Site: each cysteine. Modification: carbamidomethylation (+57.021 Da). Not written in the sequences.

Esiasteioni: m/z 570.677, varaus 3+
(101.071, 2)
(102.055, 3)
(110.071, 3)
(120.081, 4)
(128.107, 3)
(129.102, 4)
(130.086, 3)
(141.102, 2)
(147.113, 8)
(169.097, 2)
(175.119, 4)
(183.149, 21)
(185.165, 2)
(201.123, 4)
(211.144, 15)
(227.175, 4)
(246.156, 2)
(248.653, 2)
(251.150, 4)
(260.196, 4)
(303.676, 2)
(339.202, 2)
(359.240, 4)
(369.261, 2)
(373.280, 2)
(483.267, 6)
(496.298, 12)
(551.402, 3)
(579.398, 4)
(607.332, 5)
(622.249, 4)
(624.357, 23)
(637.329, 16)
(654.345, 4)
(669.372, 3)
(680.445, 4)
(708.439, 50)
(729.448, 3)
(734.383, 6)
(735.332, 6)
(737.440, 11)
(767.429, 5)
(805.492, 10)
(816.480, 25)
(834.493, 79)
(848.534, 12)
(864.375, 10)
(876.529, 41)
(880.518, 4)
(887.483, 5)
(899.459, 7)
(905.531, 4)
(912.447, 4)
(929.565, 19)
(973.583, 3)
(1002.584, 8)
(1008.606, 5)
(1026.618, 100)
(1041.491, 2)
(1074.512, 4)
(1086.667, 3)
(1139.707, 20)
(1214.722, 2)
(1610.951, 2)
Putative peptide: VLRPLEPAPIQHLAR
How sure: 99%
Intensity explained: 54%
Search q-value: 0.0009
Measured neutral mass: 1709.009 Da
Termini: one end was not made by the enzyme
Fragment ions:
(101.071, 2) imm(Q)
(102.055, 3) imm(E)
(110.071, 3) imm(H)
(120.081, 4) ?
(128.107, 3) ?
(129.102, 4) ?
(130.086, 3) ?
(141.102, 2) int PA-CO
(147.113, 8) ?
(169.097, 2) int PA
(175.119, 4) y1
(183.149, 21) int PL-CO
(185.165, 2) a2
(201.123, 4) ?
(211.144, 15) int PL
(227.175, 4) ?
(246.156, 2) y2
(248.653, 2) y4^2+
(251.150, 4) int HL
(260.196, 4) ?
(303.676, 2) ?
(339.202, 2) int PIQ
(359.240, 4) y3
(369.261, 2) b3
(373.280, 2) ?
(483.267, 6) ?
(496.298, 12) y4
(551.402, 3) a5
(579.398, 4) b5
(607.332, 5) y5-NH3
(622.249, 4) ?
(624.357, 23) y5
(637.329, 16) ?
(654.345, 4) ?
(669.372, 3) ?
(680.445, 4) a6
(708.439, 50) b6
(729.448, 3) ?
(734.383, 6) ?
(735.332, 6) ?
(737.440, 11) y6
(767.429, 5) ?
(805.492, 10) b7
(816.480, 25) ?
(834.493, 79) y7
(848.534, 12) a8
(864.375, 10) ?
(876.529, 41) b8
(880.518, 4) ?
(887.483, 5) ?
(899.459, 7) ?
(905.531, 4) y8
(912.447, 4) ?
(929.565, 19) ?
(973.583, 3) b9
(1002.584, 8) y9
(1008.606, 5) ?
(1026.618, 100) ?
(1041.491, 2) ?
(1074.512, 4) ?
(1086.667, 3) b10
(1139.707, 20) ?
(1214.722, 2) b11
(1610.951, 2) y14

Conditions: The sample was taken from Nicotiana benthamiana. Conditions of this sample: material: leaf nuclear fractions and isolated Cajal bodies; extract: fluorescence-activated sorted nuclei and particles, crosslink reversed; method: label-free, Orbitrap Exploris 480, top20 HCD; pooled peak list. Enzyme used for proteolysis: trypsin. Note that fragments of known charge are reported as if singly charged.